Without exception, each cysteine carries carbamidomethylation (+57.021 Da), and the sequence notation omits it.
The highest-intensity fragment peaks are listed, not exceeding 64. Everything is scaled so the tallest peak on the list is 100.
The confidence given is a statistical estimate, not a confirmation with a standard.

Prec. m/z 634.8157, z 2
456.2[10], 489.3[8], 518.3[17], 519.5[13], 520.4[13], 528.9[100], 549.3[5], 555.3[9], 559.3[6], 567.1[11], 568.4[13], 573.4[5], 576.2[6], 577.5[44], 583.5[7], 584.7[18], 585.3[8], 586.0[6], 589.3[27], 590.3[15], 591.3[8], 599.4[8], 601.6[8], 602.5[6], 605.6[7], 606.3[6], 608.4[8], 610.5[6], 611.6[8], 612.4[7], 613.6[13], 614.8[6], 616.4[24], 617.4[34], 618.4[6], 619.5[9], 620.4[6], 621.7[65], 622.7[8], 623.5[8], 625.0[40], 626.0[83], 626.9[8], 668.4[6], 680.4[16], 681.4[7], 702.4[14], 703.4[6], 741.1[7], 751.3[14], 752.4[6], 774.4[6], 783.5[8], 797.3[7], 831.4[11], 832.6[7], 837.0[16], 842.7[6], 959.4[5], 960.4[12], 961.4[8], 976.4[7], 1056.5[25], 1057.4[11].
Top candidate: DPPQELANTGAR, 99%
Modified residues: none; Molecular formula: C52H85N17O20; Error: +0.9 ppm; Intensity explained: 44%; Cleavages seen: 7 of 11; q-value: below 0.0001; Neutral mass: 1267.617 Da; Order taken from the database: N8-R12
Peaks accounted for:
456.2[10] (unassigned), 489.3[8] (unassigned), 518.3[17] (y5+), 519.5[13] (unassigned), 520.4[13] (unassigned), 528.9[100] (y10++), 549.3[5] (b5-H2O+), 555.3[9] (unassigned), 559.3[6] (unassigned), 567.1[11] (b5+), 568.4[13] (unassigned), 573.4[5] (unassigned), 576.2[6] (unassigned), 577.5[44] (y11++), 583.5[7] (unassigned), 584.7[18] (unassigned), 585.3[8] (unassigned), 586.0[6] (unassigned), 589.3[27] (y6+), 590.3[15] (unassigned), 591.3[8] (unassigned), 599.4[8] (unassigned), 601.6[8] (unassigned), 602.5[6] (unassigned), 605.6[7] (unassigned), 606.3[6] (unassigned), 608.4[8] (unassigned), 610.5[6] (unassigned), 611.6[8] (unassigned), 612.4[7] (unassigned), 613.6[13] (unassigned), 614.8[6] (unassigned), 616.4[24] (unassigned), 617.4[34] (unassigned), 618.4[6] (unassigned), 619.5[9] (unassigned), 620.4[6] (unassigned), 621.7[65] (unassigned), 622.7[8] (unassigned), 623.5[8] (unassigned), 625.0[40] (unassigned), 626.0[83] (prec-H2O++), 626.9[8] (unassigned), 668.4[6] (unassigned), 680.4[16] (b6+), 681.4[7] (b6+ M+1), 702.4[14] (y7+), 703.4[6] (y7+ M+1), 741.1[7] (unassigned), 751.3[14] (b7+), 752.4[6] (b7+ M+1), 774.4[6] (unassigned), 783.5[8] (unassigned), 797.3[7] (unassigned), 831.4[11] (y8+), 832.6[7] (y8+ M+1), 837.0[16] (unassigned), 842.7[6] (unassigned), 959.4[5] (y9+), 960.4[12] (unassigned), 961.4[8] (unassigned), 976.4[7] (unassigned), 1056.5[25] (y10+), 1057.4[11] (y10+ M+1).

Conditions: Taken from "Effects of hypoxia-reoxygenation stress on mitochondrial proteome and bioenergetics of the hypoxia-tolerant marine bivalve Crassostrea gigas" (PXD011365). Source species: Magallana gigas. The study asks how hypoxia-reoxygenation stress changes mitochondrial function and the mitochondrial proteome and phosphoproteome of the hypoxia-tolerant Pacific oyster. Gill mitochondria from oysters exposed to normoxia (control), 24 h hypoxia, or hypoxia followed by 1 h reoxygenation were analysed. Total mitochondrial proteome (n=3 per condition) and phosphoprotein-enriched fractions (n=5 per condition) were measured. Experimental condition: material: gill mitochondria; extract: phosphoprotein-enriched mitochondrial proteins. The protein sample was treated with trypsin for digestion. Fragments were measured at unit resolution, so match them within 0.5 m/z.